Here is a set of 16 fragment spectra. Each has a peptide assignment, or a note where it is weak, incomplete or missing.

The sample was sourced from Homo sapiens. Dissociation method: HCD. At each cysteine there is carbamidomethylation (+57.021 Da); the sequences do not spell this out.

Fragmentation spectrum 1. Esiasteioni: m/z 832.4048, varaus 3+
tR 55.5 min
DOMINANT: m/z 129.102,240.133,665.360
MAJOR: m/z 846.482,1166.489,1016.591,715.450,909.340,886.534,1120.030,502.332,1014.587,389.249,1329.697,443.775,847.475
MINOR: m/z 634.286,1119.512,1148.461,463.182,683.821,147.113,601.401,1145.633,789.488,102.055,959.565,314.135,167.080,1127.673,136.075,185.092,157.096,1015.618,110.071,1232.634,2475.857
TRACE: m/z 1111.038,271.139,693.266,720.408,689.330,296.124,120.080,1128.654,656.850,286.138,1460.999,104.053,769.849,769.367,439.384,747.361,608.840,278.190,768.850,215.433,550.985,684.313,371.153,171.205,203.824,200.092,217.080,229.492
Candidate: EKPSYDTETDPSEGLMN(deam)VLKKI
Confidence in the match: speculative
Lower-ranked matches: EKPSYDTETDPSEGLMNVLKKI isolated at M+1, speculative
Deamidation and a 13C precursor both add about 1 Da.
Peak annotations (best match): 1166.49 b10 | 1128.65 y10-NH3 | 656.85 y12-NH3++ | 1111.04 y20-NH3++ | 240.13 b2-H2O | 1148.46 b10-H2O | 102.06 a1 | 104.05 M immonium | 136.08 Y immonium

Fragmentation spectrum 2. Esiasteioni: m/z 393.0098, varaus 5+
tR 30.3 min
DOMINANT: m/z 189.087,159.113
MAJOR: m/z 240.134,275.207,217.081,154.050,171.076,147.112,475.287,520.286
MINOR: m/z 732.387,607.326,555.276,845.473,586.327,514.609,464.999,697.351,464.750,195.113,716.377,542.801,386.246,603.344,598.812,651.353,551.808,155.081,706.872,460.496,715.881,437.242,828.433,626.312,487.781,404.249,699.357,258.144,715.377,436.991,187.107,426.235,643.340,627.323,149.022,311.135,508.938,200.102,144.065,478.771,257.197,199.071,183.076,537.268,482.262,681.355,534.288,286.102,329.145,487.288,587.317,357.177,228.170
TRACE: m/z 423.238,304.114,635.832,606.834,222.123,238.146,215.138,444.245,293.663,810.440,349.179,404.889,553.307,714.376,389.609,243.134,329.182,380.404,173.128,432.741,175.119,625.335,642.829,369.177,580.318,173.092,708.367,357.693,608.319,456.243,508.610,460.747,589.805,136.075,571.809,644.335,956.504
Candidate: SESVKEAQEKLEQAEKK
Confidence in the match: firm
Intensity explained: 57%; Bond coverage: 15 of 16
Peak annotations: 147.11 y1 | 275.21 y2 | 404.25 y3 | 475.29 y4 | 238.15 y4++ | 603.34 y5 | 732.39 y6 | 845.47 y7 | 423.24 y7++ | 487.29 y8++ | 551.81 y9++ | 651.35 y11++ | 715.88 y12++ | 520.29 y13+++ | 553.31 y14+++ | 625.34 y16+++ | 217.08 b2 | 304.11 b3 | 257.20 y2-H2O | 293.66 y5-NH3++ | 714.38 y6-H2O | 357.69 y6-H2O++ | 478.77 y8-NH3++ | 542.80 y9-H2O++ | 606.83 y10-H2O++ | 607.33 y10-NH3++ | 706.87 y12-H2O++ | 199.07 b2-H2O | 286.10 b3-H2O | 357.18 b7-H2O++ | 189.09 a2 | 159.11 internal-SV-CO | 187.11 internal-SV | 200.10 internal-AQ | 215.14 internal-LE-CO | 228.17 internal-VK | 240.13 internal-KE-H2O | 243.13 internal-LE | 258.14 internal-KE | 311.14 internal-EAQ-H2O | 329.15 internal-EAQ | 329.18 internal-KEA | 444.25 internal-ESVK | 716.38 y12++ isotope

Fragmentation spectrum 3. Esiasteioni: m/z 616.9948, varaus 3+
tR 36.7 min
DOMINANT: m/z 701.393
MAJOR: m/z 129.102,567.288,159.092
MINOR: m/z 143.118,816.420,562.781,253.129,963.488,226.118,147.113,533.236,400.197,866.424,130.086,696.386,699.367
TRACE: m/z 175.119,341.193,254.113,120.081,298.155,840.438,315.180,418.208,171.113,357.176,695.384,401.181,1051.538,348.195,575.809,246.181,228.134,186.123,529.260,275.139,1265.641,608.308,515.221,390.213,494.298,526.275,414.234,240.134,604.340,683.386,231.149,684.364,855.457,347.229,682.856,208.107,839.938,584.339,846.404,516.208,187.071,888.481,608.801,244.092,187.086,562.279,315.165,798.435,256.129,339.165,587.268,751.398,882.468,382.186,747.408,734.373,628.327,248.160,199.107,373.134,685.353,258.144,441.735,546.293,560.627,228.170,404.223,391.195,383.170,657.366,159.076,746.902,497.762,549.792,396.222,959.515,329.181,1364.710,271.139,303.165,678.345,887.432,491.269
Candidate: GLGEKVDVGKDQEFTVK
Confidence in the match: firm
Intensity explained: 33%; Bond coverage: 14 of 16
Peak annotations: 147.11 y1 | 246.18 y2 | 347.23 y3 | 494.30 y4 | 751.40 y6 | 866.42 y7 | 497.76 y8++ | 1051.54 y9 | 526.28 y9++ | 575.81 y10++ | 1265.64 y11 | 1364.71 y12 | 682.86 y12++ | 746.90 y13++ | 839.94 y15++ | 171.11 b2 | 228.13 b3 | 357.18 b4 | 584.34 b6 | 699.37 b7 | 798.44 b8 | 855.46 b9 | 549.79 b11++ | 678.35 b13++ | 129.10 y1-H2O | 130.09 y1-NH3 | 228.17 y2-H2O | 303.17 y5-H2O++ | 734.37 y6-NH3 | 339.17 b4-H2O | 143.12 a2 | 329.18 a4 | 315.17 internal-GEK | 348.20 internal-FTV | 373.13 internal-DQE | 414.23 internal-GEKV | 120.08 F immonium | 747.41 y13++ isotope

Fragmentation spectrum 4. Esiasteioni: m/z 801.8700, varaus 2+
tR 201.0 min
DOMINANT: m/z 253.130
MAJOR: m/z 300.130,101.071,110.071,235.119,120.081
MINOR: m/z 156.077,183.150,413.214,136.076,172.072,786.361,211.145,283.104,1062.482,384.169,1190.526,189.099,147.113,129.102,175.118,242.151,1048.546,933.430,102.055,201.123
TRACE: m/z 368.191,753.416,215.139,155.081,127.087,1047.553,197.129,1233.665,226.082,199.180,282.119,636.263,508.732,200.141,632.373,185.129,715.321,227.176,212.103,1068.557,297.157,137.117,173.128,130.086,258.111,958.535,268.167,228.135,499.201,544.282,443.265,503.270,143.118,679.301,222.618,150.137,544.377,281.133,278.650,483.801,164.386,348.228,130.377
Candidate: GNQLQEFAAM(ox)LMPH
Confidence in the match: firm
Intensity explained: 57%; Bond coverage: 10 of 13
Peak annotations: 156.08 y1 | 253.13 y2 | 384.17 y3 | 715.32 y6 | 786.36 y7 | 933.43 y8 | 1062.48 y9 | 1190.53 y10 | 172.07 b2 | 300.13 b3 | 413.21 b4 | 235.12 y2-H2O | 282.12 b3-H2O | 283.10 b3-NH3 | 242.15 internal-QL | 101.07 Q immonium | 102.06 E immonium | 110.07 H immonium | 120.08 F immonium

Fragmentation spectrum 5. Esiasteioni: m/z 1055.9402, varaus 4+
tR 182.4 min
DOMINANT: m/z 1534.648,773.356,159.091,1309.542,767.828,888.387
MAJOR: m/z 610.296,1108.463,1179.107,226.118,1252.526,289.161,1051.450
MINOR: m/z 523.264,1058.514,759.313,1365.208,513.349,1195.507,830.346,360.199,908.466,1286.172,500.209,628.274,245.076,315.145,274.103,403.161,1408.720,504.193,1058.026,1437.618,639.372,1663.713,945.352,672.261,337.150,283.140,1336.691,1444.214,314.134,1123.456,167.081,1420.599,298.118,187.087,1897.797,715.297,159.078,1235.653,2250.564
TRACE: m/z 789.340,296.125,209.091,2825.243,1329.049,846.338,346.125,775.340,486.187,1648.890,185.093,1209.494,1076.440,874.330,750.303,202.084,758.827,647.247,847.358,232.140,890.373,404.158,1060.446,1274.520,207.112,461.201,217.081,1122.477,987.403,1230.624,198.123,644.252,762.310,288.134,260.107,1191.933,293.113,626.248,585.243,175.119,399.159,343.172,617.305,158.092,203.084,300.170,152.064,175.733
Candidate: SADETWDSAIDTWSPSEWQMAYEPQGGSGYDYSYAGGR
Confidence in the match: firm
Intensity explained: 68%; Bond coverage: 21 of 37
Peak annotations: 175.12 y1 | 232.14 y2 | 289.16 y3 | 360.20 y4 | 523.26 y5 | 610.30 y6 | 773.36 y7 | 888.39 y8 | 1051.45 y9 | 1108.46 y10 | 1195.51 y11 | 1252.53 y12 | 1309.54 y13 | 1437.62 y14 | 1534.65 y15 | 767.83 y15++ | 1663.71 y16 | 1897.80 y18 | 159.08 b2 | 274.10 b3 | 504.19 b5 | 1076.44 b10 | 158.09 y1-NH3 | 343.17 y4-NH3 | 1420.60 y14-NH3 | 758.83 y15-H2O++ | 759.31 y15-NH3++ | 486.19 b5-H2O | 672.26 b6-H2O | 874.33 b8-H2O | 945.35 b9-H2O | 1274.52 b12-H2O | 167.08 internal-SP-H2O | 185.09 internal-SP | 198.12 internal-PQ-CO | 202.08 internal-GGS | 203.08 internal-MA | 217.08 internal-DT | 226.12 internal-PQ | 245.08 internal-DE | 260.11 internal-QM | 283.14 internal-PQG | 288.13 internal-TW | 293.11 internal-YE | 296.13 internal-PSE-H2O | 314.13 internal-PSE | 315.15 internal-WQ | 346.13 internal-DET | 403.16 internal-TWD | 461.20 internal-AYEP | 628.27 internal-PSEWQ | 159.09 W immonium

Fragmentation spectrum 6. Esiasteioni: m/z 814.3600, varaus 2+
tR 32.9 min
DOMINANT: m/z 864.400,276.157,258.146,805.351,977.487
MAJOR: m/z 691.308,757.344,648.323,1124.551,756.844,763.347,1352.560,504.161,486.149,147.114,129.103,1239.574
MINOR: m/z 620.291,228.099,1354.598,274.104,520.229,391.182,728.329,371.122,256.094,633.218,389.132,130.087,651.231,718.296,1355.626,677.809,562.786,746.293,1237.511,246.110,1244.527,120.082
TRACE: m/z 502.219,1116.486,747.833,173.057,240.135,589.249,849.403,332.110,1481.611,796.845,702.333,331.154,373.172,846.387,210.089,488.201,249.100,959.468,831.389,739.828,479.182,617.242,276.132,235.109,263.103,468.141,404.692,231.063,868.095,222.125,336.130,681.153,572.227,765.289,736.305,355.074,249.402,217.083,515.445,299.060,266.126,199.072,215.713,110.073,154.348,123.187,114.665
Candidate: DGTDDFLTDKEDEK
Confidence in the match: firm
Intensity explained: 80%; Bond coverage: 13 of 13
Peak annotations: 147.11 y1 | 276.16 y2 | 391.18 y3 | 520.23 y4 | 648.32 y5 | 763.35 y6 | 864.40 y7 | 977.49 y8 | 1124.55 y9 | 562.79 y9++ | 1239.57 y10 | 620.29 y10++ | 1354.60 y11 | 677.81 y11++ | 728.33 y12++ | 756.84 y13++ | 173.06 b2 | 274.10 b3 | 389.13 b4 | 504.16 b5 | 651.23 b6 | 1352.56 b12 | 1481.61 b13 | 129.10 y1-H2O | 130.09 y1-NH3 | 258.15 y2-H2O | 373.17 y3-H2O | 502.22 y4-H2O | 846.39 y7-H2O | 959.47 y8-H2O | 747.83 y13-H2O++ | 256.09 b3-H2O | 371.12 b4-H2O | 486.15 b5-H2O | 633.22 b6-H2O | 746.29 b7-H2O | 246.11 a3 | 805.35 prec-H2O++ | 199.07 internal-TD-H2O | 217.08 internal-TD | 231.06 internal-DD | 235.11 internal-DF-CO | 263.10 internal-DF | 332.11 internal-TDD | 479.18 internal-TDDF | 488.20 internal-DKED | 120.08 F immonium | 757.34 y13++ isotope

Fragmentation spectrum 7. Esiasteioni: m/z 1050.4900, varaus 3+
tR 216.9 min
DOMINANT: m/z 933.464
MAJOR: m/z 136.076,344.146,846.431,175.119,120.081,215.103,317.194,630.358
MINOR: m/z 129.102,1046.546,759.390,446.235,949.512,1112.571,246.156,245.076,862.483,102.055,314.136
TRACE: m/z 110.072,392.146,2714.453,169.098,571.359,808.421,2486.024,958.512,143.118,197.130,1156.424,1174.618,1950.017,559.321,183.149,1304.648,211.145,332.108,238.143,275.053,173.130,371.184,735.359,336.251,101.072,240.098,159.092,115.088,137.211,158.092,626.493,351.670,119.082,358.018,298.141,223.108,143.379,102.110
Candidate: (ac)-KVDEFPLGGHMVSDEYEQLSSEALEAAR
Confidence in the match: good
Intensity explained: 68%; Bond coverage: 10 of 27
Peak annotations: 175.12 y1 | 246.16 y2 | 317.19 y3 | 446.24 y4 | 559.32 y5 | 630.36 y6 | 846.43 y8 | 933.46 y9 | 1046.55 y10 | 1174.62 y11 | 158.09 y1-NH3 | 143.12 a1 | 183.15 internal-PL-CO | 211.15 internal-PL | 215.10 internal-VD | 245.08 internal-DE | 332.11 internal-SDE | 344.15 internal-VDE | 392.15 internal-DEF | 101.07 Q immonium | 102.06 E immonium | 110.07 H immonium | 120.08 F immonium | 136.08 Y immonium

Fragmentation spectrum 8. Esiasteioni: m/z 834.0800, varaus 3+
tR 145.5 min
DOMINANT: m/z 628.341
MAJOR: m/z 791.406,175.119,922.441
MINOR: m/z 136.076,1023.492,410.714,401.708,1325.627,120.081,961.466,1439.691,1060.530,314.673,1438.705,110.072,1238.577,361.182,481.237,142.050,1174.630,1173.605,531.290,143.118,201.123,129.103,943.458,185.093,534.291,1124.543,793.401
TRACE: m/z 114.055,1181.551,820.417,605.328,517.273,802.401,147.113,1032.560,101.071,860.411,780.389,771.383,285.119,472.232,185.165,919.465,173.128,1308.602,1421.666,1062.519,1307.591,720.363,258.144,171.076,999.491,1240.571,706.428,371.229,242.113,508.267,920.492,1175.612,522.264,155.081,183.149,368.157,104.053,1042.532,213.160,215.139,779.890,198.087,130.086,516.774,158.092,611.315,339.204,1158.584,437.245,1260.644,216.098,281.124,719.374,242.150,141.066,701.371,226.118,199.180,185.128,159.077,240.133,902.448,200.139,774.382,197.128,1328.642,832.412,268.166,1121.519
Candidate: RKDLYAN(deam)TVLSGGTTMYPGIADR
Confidence in the match: fair
Lower-ranked matches: RKDLYANTVLSGGTTMYPGIADR isolated at M+1, speculative
Deamidation and a 13C precursor both add about 1 Da.
Peak annotations (best match): 175.12 y1 | 361.18 y3 | 531.29 y5 | 628.34 y6 | 314.67 y6++ | 791.41 y7 | 922.44 y8 | 1023.49 y9 | 1124.54 y10 | 1181.55 y11 | 1238.58 y12 | 1325.63 y13 | 1438.71 y14 | 158.09 y1-NH3 | 611.32 y6-NH3 | 774.38 y7-NH3 | 1307.59 y13-H2O | 1308.60 y13-NH3 | 1421.67 y14-NH3 | 141.07 internal-GT-H2O | 155.08 internal-PG | 159.08 internal-GT | 173.13 internal-TV-CO | 185.13 internal-IA | 185.17 internal-VL-CO | 198.09 internal-GGT-H2O | 201.12 internal-TV | 213.16 internal-VL | 216.10 internal-GGT | 240.13 internal-LSG-H2O | 242.15 internal-GIA | 258.14 internal-LSG | 268.17 internal-PGI | 339.20 internal-PGIA | 104.05 M immonium | 136.08 Y immonium

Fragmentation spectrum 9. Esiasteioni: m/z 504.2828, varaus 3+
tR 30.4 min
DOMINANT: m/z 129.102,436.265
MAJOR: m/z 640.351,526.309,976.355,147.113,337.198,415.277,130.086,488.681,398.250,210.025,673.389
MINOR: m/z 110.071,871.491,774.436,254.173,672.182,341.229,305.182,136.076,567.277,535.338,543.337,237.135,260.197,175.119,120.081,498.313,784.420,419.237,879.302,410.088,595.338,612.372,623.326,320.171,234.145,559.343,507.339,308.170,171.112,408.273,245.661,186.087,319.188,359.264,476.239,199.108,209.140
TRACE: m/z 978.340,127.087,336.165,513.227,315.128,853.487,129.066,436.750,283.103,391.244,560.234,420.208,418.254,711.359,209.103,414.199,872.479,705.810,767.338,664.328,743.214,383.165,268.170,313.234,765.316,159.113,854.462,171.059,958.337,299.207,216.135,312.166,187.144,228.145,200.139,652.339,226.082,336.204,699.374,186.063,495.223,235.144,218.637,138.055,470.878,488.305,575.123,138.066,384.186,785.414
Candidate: RALGQNPTNAEVLK
Confidence in the match: firm
Intensity explained: 40%; Bond coverage: 12 of 13
Peak annotations: 147.11 y1 | 260.20 y2 | 359.26 y3 | 488.31 y4 | 559.34 y5 | 673.39 y6 | 337.20 y6++ | 774.44 y7 | 871.49 y8 | 228.15 b2 | 341.23 b3 | 398.25 b4 | 526.31 b5 | 640.35 b6 | 129.10 y1-H2O | 130.09 y1-NH3 | 853.49 y8-H2O | 854.46 y8-NH3 | 623.33 b6-NH3 | 312.17 b6-NH3++ | 313.23 a3 | 498.31 a5 | 315.13 internal-NAE | 384.19 internal-PTNA | 414.20 internal-NAEV | 513.23 internal-PTNAE

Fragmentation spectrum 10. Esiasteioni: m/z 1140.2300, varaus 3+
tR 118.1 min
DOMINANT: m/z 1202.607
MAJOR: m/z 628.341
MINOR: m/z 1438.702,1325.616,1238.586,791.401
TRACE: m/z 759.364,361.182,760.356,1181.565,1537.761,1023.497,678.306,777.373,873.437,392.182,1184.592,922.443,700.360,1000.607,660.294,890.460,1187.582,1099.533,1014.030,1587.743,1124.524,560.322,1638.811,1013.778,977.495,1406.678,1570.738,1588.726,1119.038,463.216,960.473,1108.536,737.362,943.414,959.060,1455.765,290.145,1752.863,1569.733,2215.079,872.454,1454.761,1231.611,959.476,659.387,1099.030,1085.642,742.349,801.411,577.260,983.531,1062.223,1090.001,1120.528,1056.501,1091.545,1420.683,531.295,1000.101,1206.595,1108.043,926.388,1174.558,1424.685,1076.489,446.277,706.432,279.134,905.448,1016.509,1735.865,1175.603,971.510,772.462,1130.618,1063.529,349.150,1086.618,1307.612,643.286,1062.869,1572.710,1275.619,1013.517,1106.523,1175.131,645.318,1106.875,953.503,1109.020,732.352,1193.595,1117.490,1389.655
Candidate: (ac)-M(ox)KCDVDIRKDLYANTVLSGGTTMYPGIADR
Confidence in the match: good
Intensity explained: 42%; Bond coverage: 17 of 29
Peak annotations: 290.15 y2 | 361.18 y3 | 531.30 y5 | 628.34 y6 | 791.40 y7 | 922.44 y8 | 1023.50 y9 | 1124.52 y10 | 1181.57 y11 | 1238.59 y12 | 1325.62 y13 | 1438.70 y14 | 1537.76 y15 | 1638.81 y16 | 1752.86 y17 | 2215.08 y21 | 1108.04 y21++ | 1076.49 b8 | 1106.52 y10-H2O | 1307.61 y13-H2O | 1420.68 y14-H2O | 1735.87 y17-NH3 | 1099.03 y21-H2O++ | 1099.53 y21-NH3++ | 349.15 internal-YAN | 392.18 internal-DLY | 463.22 internal-DLYA | 1108.54 y21++ isotope

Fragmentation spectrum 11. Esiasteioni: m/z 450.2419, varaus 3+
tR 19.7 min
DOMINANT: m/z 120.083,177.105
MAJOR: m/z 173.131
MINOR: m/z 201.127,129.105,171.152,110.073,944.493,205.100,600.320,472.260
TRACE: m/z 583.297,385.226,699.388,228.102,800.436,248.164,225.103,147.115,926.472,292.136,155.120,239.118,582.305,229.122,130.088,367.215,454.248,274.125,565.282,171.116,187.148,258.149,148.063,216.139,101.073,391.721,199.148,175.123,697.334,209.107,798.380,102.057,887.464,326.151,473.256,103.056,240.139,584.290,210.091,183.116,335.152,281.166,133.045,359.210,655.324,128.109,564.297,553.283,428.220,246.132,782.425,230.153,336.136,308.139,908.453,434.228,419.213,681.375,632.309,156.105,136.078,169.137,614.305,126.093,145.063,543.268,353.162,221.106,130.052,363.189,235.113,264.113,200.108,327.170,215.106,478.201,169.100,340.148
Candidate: GFSLGSTVKSHTK
Confidence in the match: good
Intensity explained: 70%; Bond coverage: 6 of 12
Peak annotations: 147.12 y1 | 248.16 y2 | 385.23 y3 | 472.26 y4 | 205.10 b2 | 292.14 b3 | 129.11 y1-H2O | 130.09 y1-NH3 | 230.15 y2-H2O | 367.22 y3-H2O | 454.25 y4-H2O | 274.13 b3-H2O | 632.31 b7-H2O | 177.11 a2 | 145.06 internal-GS | 171.12 internal-LG | 173.13 internal-SL-CO | 183.12 internal-SL-H2O | 201.13 internal-SL | 216.14 internal-KS | 221.11 internal-HT-H2O | 225.10 internal-SH | 235.11 internal-FS | 239.12 internal-HT | 240.14 internal-SLG-H2O | 258.15 internal-SLG | 308.14 internal-SHT-H2O | 326.15 internal-SHT | 110.07 H immonium | 120.08 F immonium

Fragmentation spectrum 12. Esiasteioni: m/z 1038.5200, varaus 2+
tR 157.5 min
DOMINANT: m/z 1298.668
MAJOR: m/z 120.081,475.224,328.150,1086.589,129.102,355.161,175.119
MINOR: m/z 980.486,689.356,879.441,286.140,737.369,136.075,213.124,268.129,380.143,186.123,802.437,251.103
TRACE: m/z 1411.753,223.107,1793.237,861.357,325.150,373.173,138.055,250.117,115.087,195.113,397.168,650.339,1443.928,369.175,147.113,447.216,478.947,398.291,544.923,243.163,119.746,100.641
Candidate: ERSYELPDGQVITIGNER
Confidence in the match: good
Intensity explained: 38%; Bond coverage: 7 of 17
Peak annotations: 175.12 y1 | 475.22 y4 | 689.36 y6 | 802.44 y7 | 1086.59 y10 | 1298.67 y12 | 1411.75 y13 | 380.14 internal-SYE | 136.08 Y immonium

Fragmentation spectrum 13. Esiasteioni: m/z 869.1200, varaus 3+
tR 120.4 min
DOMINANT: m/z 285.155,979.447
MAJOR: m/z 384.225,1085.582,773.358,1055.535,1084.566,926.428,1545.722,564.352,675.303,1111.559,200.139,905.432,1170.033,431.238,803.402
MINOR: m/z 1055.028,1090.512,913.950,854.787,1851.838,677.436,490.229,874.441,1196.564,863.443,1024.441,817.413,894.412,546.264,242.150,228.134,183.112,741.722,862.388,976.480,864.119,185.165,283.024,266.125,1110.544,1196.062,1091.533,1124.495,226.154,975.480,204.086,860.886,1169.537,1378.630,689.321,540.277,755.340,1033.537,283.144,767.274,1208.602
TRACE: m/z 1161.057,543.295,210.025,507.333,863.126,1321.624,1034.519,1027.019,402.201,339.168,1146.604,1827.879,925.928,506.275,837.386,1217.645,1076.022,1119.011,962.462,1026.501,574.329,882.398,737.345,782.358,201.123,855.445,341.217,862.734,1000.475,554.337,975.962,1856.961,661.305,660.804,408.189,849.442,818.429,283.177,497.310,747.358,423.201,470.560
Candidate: (carb)-LQVLGPKPALPAGTEDTAKEDAANR
Confidence in the match: firm
Intensity explained: 39%; Bond coverage: 15 of 24
Peak annotations: 431.24 y4 | 546.26 y5 | 675.30 y6 | 803.40 y7 | 402.20 y7++ | 874.44 y8 | 975.48 y9 | 1090.51 y10 | 660.80 y12++ | 689.32 y13++ | 1545.72 y15 | 773.36 y15++ | 913.95 y18++ | 1026.50 y20++ | 1055.03 y21++ | 1111.56 y22++ | 285.16 b2 | 384.23 b3 | 497.31 b4 | 554.34 b5 | 905.43 y18-NH3++ | 863.13 prec-H2O+++ | 863.44 prec-NH3+++ | 283.18 internal-GPK | 341.22 internal-QVL | 507.33 internal-PKPAL | 661.31 y12++ isotope | 1055.54 y21++ isotope

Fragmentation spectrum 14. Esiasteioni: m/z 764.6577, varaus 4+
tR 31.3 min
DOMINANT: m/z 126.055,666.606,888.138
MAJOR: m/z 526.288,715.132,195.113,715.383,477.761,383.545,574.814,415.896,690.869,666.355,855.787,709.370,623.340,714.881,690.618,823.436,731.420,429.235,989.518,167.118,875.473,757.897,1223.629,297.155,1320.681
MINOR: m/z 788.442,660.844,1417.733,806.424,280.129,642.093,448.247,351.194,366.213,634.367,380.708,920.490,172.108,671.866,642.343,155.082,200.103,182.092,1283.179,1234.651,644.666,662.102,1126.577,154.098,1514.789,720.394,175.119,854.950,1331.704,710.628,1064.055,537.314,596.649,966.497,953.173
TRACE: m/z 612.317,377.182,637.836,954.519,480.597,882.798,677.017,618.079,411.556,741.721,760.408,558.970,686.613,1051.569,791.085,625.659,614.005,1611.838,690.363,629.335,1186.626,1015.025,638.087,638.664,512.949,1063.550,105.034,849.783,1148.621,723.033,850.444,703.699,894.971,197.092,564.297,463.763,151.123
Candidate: (carb)-RPPPPPPLPGRSPGAPPPPPPPPRCDRR
Confidence in the match: tentative
Peak annotations: 175.12 y1 | 791.09 y22+++ | 1234.65 y23++ | 823.44 y23+++ | 1283.18 y24++ | 855.79 y24+++ | 1331.70 y25++ | 888.14 y25+++ | 666.36 y25++++ | 920.49 y26+++ | 690.62 y26++++ | 714.88 y27++++ | 715.38 b14-NH3++ | 760.41 prec-NH3++++ | 666.61 y25++++ isotope | 690.87 y26++++ isotope | 715.13 y27++++ isotope

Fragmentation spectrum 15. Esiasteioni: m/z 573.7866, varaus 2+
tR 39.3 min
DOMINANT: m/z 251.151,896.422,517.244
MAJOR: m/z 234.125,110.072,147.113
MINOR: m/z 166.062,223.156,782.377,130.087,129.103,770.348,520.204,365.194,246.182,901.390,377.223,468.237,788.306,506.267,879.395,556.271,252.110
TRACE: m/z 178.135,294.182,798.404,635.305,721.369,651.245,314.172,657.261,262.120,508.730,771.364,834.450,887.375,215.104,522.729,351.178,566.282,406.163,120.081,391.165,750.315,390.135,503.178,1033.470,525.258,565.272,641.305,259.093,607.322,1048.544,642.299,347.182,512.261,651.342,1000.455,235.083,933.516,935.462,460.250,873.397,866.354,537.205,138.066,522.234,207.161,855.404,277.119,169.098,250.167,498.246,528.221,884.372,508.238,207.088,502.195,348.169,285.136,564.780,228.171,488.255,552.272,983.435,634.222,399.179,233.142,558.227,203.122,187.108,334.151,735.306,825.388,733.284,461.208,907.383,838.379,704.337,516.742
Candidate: LHNFEEMVK
Confidence in the match: firm
Intensity explained: 73%; Bond coverage: 8 of 8
Peak annotations: 147.11 y1 | 246.18 y2 | 377.22 y3 | 506.27 y4 | 635.31 y5 | 782.38 y6 | 896.42 y7 | 517.24 y8++ | 251.15 b2 | 365.19 b3 | 512.26 b4 | 641.31 b5 | 770.35 b6 | 901.39 b7 | 1000.46 b8 | 129.10 y1-H2O | 130.09 y1-NH3 | 228.17 y2-H2O | 488.26 y4-H2O | 879.40 y7-NH3 | 508.24 y8-H2O++ | 508.73 y8-NH3++ | 233.14 b2-H2O | 347.18 b3-H2O | 348.17 b3-NH3 | 884.37 b7-NH3 | 983.44 b8-NH3 | 223.16 a2 | 873.40 a7 | 564.78 prec-H2O++ | 565.27 prec-NH3++ | 234.13 internal-NF-CO | 252.11 internal-HN | 259.09 internal-EE | 262.12 internal-NF | 277.12 internal-FE | 390.14 internal-EEM | 391.17 internal-NFE | 399.18 internal-HNF | 406.16 internal-FEE | 520.20 internal-NFEE | 528.22 internal-HNFE | 537.21 internal-FEEM | 110.07 H immonium | 120.08 F immonium

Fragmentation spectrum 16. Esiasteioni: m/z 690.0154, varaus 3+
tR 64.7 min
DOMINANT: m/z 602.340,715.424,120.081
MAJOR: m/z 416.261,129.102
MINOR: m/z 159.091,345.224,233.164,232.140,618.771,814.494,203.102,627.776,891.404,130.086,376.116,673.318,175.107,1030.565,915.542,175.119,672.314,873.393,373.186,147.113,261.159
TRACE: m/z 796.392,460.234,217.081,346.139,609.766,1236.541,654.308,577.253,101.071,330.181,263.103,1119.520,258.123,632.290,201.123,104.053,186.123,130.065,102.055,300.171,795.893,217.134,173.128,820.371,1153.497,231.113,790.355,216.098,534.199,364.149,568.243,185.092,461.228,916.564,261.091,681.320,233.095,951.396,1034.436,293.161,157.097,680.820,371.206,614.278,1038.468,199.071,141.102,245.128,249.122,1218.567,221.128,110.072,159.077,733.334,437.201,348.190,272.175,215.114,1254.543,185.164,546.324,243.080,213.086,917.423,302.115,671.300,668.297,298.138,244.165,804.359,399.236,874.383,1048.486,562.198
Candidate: TTGKEDTGTFDTVLWAIGR
Confidence in the match: firm
Intensity explained: 67%; Bond coverage: 14 of 18
Peak annotations: 175.12 y1 | 232.14 y2 | 345.22 y3 | 416.26 y4 | 602.34 y5 | 715.42 y6 | 814.49 y7 | 915.54 y8 | 1030.57 y9 | 203.10 b2 | 632.29 b6 | 733.33 b7 | 790.36 b8 | 891.40 b9 | 1038.47 b10 | 1153.50 b11 | 577.25 b11++ | 1254.54 b12 | 627.78 b12++ | 215.11 y2-NH3 | 399.24 y4-NH3 | 293.16 y5-NH3++ | 185.09 b2-H2O | 614.28 b6-H2O | 873.39 b9-H2O | 874.38 b9-NH3 | 437.20 b9-H2O++ | 568.24 b11-H2O++ | 1236.54 b12-H2O | 618.77 b12-H2O++ | 175.11 a2 | 159.08 internal-TG | 173.13 internal-TV-CO | 186.12 internal-GK | 199.07 internal-DT-H2O | 201.12 internal-TV | 217.08 internal-DT | 221.13 internal-TF-CO | 231.11 internal-TF-H2O | 249.12 internal-TF | 258.12 internal-WA | 263.10 internal-FD | 272.18 internal-LW-CO | 300.17 internal-LW | 346.14 internal-TFD-H2O | 364.15 internal-TFD | 371.21 internal-LWA | 102.06 E immonium | 120.08 F immonium | 159.09 W immonium